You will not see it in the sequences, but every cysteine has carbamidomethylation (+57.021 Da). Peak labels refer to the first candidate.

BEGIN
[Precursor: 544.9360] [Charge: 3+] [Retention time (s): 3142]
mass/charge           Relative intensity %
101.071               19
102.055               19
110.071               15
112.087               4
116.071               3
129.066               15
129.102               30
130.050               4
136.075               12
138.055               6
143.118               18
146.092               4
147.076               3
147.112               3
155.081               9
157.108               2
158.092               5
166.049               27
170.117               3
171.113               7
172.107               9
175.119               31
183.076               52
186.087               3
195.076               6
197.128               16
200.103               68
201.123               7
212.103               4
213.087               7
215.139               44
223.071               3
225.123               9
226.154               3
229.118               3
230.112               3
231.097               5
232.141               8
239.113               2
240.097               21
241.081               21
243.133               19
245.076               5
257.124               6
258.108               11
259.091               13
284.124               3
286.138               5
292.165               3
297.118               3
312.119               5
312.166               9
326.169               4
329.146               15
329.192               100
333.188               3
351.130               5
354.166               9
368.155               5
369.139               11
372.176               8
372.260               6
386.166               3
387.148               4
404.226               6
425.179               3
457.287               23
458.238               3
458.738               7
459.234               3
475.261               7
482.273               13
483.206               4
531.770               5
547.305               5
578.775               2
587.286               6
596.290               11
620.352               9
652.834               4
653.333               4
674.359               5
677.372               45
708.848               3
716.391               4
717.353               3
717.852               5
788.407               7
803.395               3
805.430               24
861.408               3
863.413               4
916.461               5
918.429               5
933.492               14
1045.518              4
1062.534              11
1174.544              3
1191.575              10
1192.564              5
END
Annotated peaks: 101.07 = imm Q, 102.06 = imm E, 112.09 = imm R-NH3, 136.08 = imm Y, 155.08 = int PG, 157.11 = y1-H2O, 158.09 = y1-NH3, 172.11 = a2, 175.12 = y1, 183.08 = b2-NH3, 186.09 = int QG, 200.10 = b2, 215.14 = int EI-CO, 225.12 = int EI-H2O, 226.15 = int KP, 230.11 = int QE-CO, 231.10 = int EE-CO, 232.14 = y2, 240.10 = int QE-H2O, 241.08 = int EE-H2O, 243.13 = int EI, 257.12 = int QQ, 258.11 = int QE, 259.09 = int EE, 292.17 = int YK, 312.12 = b3-NH3, 312.17 = y3-NH3, 329.15 = b3, 329.19 = y3, 354.17 = int EIE-H2O, 368.16 = int EQQ-H2O, 369.14 = int EEQ-H2O, 372.18 = int EIE, 386.17 = int EQQ, 387.15 = int EEQ, 457.29 = y4, 458.74 = y8-NH3^2, 531.77 = y9^2, 587.29 = y10-H2O^2, 596.29 = y10^2, 620.35 = y5, 652.83 = y11^2, 653.33 = y11^2 iso1, 677.37 = y6, 717.35 = y12^2, 788.41 = y7-NH3, 805.43 = y7, 916.46 = y8-NH3, 933.49 = y8, 1062.53 = y9, 1174.54 = y10-NH3, 1191.58 = y10
First choice: AQEIEEQQGYKPGR
Confidence: 0.99
Could also be: nothing close
Mods: none
Error: -2.6 ppm
Intensity explained: 71%
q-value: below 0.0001
Protein: Recombination-associated protein RdgC (rdgC, Q7WKP4)
Location: 85-98
Organism: Bordetella bronchiseptica
Residues the ladder does not order: A1-Q2
Likely co-fragmented peptide: GLDEQAAASAR [z=2] - 171.11 = b2, 286.14 = b3, 333.19 = y3, 404.23 = y4, 475.26 = y5, 674.36 = y7, 803.40 = y8, 918.43 = y9

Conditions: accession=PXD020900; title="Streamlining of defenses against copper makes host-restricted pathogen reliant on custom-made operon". Source species: Bordetella bronchiseptica. The protease here was trypsin. Mass spectrometer: Q Exactive.